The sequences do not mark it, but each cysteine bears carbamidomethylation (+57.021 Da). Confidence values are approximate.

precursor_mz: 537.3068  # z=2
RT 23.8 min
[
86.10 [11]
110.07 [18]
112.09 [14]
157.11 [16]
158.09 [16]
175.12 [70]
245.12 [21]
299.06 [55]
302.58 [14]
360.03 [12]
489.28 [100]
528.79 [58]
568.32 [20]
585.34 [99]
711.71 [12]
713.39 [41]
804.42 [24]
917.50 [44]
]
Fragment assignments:
- y1, 175.12
- y4, 489.28
- y7, 804.42
- y8, 917.50
- b5, 585.34
- b6, 713.39
- y1-18, 157.11
- y1-17, 158.09
- y2-17, 245.12
- precursor-17^2+, 528.79
- L/I immonium, 86.10
- R-17 immonium, 112.09
Possible peptides:
1. RLTVDQVSR | 0.99
Modifications: none
Share of listed intensity explained: 80%
Cleavages seen: 5 of 8
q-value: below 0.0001
Precursor neutral mass: 1072.599 Da
Stretches of unproven order: T3-D5, V7-S8

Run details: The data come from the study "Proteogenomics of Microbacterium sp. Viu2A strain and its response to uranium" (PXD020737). The biological source of the sample is Microbacterium sp. Digestion enzyme: trypsin. Which instrument? Q Exactive HF.